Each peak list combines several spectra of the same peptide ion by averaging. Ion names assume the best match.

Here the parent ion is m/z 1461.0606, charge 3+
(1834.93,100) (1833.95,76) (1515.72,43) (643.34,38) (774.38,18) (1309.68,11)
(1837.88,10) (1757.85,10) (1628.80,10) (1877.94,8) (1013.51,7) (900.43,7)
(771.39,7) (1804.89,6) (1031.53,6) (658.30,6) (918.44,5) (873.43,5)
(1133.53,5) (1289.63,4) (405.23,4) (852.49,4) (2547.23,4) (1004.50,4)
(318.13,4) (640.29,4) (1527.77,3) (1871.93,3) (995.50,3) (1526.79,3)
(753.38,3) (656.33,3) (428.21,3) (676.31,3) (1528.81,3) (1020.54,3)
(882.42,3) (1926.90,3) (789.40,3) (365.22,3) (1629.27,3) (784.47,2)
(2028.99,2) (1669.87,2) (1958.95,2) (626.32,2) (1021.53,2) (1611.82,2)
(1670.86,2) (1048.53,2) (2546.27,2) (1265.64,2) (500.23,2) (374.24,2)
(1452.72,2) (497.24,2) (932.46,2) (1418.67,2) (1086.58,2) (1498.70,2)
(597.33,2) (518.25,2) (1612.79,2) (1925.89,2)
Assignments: 374.24 [y3], 643.34 [y6], 774.38 [y7], 1004.50 [y9], 1133.53 [y10], 1289.63 [y12], 1418.67 [y13], 1515.72 [y14], 1628.80 [y15], 1757.85 [y16], 2028.99 [y19], 2546.27 [y24], 626.32 [y6-17], 1498.70 [y14-17], 1871.93 [y33-18^2], 318.13 [internal TTD], 405.23 [internal FRT], 497.24 [internal PGDNI]
Ranked matches:
- TPFFKGYRPQFYFRTTDVTGTIELPEGVEMVMPGDNIK | 0.90
Cleavages seen: 12 of 37 | Residues whose order the peaks leave open: T1-R14, T15-T19, G20-I22, G27-V28, M30-V31, P33-D35, N36-K38

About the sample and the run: The biological source of the sample is Escherichia coli. These are HCD spectra.